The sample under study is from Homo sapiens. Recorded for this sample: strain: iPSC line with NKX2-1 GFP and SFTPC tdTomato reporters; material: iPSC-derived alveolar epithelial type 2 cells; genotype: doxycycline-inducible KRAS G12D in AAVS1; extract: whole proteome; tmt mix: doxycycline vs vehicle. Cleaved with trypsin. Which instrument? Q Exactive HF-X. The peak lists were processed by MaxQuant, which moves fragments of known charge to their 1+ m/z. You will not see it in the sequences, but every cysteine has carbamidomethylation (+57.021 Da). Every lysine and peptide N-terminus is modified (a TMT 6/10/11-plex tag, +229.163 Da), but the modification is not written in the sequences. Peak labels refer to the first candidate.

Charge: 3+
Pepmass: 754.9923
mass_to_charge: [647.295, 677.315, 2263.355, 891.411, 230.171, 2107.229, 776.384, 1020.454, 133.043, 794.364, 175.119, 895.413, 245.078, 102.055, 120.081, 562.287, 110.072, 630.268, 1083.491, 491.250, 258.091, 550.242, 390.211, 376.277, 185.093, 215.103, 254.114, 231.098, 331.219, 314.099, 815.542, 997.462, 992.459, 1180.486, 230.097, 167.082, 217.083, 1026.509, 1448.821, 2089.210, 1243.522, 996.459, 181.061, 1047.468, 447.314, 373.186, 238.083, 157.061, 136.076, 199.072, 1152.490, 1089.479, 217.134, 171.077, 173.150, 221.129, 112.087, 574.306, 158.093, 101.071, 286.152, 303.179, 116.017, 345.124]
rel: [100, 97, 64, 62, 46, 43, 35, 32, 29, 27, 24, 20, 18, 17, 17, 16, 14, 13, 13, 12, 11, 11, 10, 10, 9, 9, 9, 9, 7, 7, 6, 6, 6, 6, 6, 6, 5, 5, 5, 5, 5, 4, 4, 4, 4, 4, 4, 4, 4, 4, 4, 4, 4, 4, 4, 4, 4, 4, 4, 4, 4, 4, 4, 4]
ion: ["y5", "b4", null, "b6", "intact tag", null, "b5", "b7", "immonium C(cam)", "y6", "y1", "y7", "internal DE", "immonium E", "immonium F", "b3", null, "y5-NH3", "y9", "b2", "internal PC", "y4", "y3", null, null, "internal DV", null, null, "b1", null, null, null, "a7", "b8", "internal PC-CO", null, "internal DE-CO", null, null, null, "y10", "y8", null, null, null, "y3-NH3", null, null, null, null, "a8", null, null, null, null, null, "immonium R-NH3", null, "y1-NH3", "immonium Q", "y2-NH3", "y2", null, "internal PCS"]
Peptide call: TCADVDECSTTFPCSQR (very strong)
Modified residues: only the fixed ones
Calculated monoisotopic mass: 2261.9554 Da
Error: -0.1 ppm
Intensity explained: 73%
Backbone bonds with an ion: 16 of 16
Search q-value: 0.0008
Observed mass: 2261.955 Da
Order not shown by the fragments: none